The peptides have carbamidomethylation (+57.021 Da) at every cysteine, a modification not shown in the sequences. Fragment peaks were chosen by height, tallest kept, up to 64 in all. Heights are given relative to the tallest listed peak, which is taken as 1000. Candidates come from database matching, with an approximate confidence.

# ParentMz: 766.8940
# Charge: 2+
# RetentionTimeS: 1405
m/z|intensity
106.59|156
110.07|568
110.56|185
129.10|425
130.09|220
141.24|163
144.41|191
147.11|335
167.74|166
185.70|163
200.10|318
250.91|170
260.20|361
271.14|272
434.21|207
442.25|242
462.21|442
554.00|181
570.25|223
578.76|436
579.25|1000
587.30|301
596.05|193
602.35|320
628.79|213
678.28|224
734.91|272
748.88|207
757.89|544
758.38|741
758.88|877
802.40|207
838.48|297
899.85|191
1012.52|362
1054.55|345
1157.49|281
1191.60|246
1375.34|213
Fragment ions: 147.11 y1 | 260.20 y2 | 602.35 y5 | 838.48 y7 | 1054.55 y9 | 1191.60 y10 | 200.10 b2 | 271.14 b3 | 129.10 y1-H2O | 130.09 y1-NH3 | 587.30 y10-H2O(2+) | 462.21 b5-NH3 | 678.28 b7-NH3 | 1157.49 b11-NH3 | 578.76 b11-H2O(2+) | 579.25 b11-NH3(2+) | 628.79 b12-NH3(2+) | 757.89 p-H2O(2+) | 758.38 p-NH3(2+) | 110.07 immonium H | 758.88 p-NH3(2+) iso1
Peptide candidates:
1) QAAAHTDHVQDVLK (99%)
Chemical formula: C65H105N21O22
Calculated mass: 1531.7743 Da
Intensity explained: 70%
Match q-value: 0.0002
Protein: MICOS complex subunit MIC60 (IMMT, A0A671VUM2)
Taxon: Sparus aurata
Neutral mass: 1531.773 Da
Residues whose order the peaks leave open: Q1-A2, T6-D7, H8-V9, Q10-V12

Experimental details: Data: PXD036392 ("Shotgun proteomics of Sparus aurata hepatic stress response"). The analysed material came from Sparus aurata. Experimental condition: material: liver; trial: net handling; time: 45 days. Enzyme: trypsin. Measurements were performed with Q Exactive as the instrument.